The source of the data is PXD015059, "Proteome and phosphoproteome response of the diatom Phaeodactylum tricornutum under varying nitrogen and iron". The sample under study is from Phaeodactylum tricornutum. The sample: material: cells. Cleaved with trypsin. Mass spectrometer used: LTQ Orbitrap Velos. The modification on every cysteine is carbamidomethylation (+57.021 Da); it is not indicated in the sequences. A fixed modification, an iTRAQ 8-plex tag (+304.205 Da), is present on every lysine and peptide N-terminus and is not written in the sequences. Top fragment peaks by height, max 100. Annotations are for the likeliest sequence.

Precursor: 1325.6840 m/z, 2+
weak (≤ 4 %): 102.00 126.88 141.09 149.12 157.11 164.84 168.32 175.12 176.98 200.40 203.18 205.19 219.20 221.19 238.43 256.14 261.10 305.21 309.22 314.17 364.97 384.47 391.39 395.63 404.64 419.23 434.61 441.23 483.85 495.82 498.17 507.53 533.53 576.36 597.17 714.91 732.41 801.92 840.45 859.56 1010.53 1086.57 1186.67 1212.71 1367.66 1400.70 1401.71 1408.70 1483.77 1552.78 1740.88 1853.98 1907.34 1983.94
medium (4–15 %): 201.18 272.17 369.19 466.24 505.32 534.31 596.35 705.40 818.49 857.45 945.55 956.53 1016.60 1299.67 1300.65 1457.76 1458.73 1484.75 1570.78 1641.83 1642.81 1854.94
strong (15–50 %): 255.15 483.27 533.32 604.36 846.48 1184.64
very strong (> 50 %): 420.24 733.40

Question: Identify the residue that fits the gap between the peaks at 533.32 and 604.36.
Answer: The spacing comes out at 71.04. That corresponds to alanine (A), residue mass 71.04.

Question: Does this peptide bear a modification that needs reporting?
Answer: Yes, the peptide is modified: oxidation on M9.

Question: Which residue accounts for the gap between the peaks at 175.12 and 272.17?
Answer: The gap is 97.05, which matches proline (P), residue mass 97.05.

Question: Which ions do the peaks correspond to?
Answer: 420.24 [b1+] | 733.40 [b4+] | 604.36 [b3+] | 533.32 [b2+] | 846.48 [b5+] | 1184.64 [y10+] | 483.27 [y4+] | 255.15 [y2-NH3+] | 272.17 [y2+] | 945.55 [b6+] | 1299.67 [y11+] | 466.24 [y4-NH3+] | 705.40 [a4+] | 1570.78 [y14-CH4SO+] | 956.53 [y8+] | 505.32 [a2+] | 596.35 [y5+] | 857.45 [y7+] | 369.19 [y3-NH3+] | 818.49 [a5+] | 1016.60 [b7+] | 175.12 [y1+] | 1401.71 [y12+ isotope] | 576.36 [a3+] | 1740.88 [y16-CH4SO+] | 1400.70 [y12+] | 840.45 [y7-NH3+] | 305.21 [tag ion] | 314.17 [internal-IAE]

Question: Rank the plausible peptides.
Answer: DIAELVASM(ox)TDVEVNFIPNPR
Conf.: 99%

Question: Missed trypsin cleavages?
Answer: Zero missed sites.

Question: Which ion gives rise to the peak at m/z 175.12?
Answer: The peak at m/z 175.12 belongs to y1+, i.e. the last residue (R), charge 1+.

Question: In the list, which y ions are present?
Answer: y1, y2, y4, y5, y7, y8, y10, y11 and y12.